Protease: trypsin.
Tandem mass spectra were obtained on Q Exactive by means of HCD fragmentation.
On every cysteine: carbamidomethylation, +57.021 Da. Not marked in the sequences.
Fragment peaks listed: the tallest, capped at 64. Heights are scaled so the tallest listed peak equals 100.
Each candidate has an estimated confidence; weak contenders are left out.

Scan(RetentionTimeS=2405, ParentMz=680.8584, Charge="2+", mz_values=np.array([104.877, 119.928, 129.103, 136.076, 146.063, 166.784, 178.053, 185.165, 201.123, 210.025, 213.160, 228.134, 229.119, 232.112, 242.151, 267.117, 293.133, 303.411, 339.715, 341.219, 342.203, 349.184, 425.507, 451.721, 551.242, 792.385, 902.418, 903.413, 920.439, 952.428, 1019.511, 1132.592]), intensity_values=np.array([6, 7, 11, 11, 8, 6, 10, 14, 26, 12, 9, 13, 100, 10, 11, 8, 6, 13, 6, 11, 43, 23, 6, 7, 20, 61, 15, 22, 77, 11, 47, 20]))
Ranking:
#1 VELVQIQSDSSR (confidence 99%)
Calculated monoisotopic mass: 1359.6994 Da
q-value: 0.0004
Fragment assignments: 185.165 internal-LV-CO, 201.123 a2+, 213.160 internal-LV, 228.134 internal-VQ, 229.119 b2+, 242.151 internal-QI, 341.219 internal-LVQ, 342.203 b3+, 349.184 y3+, 451.721 y8-H2O++, 551.242 y5+, 792.385 y7+, 903.413 y8-NH3+, 920.439 y8+, 1019.511 y9+, 1132.592 y10+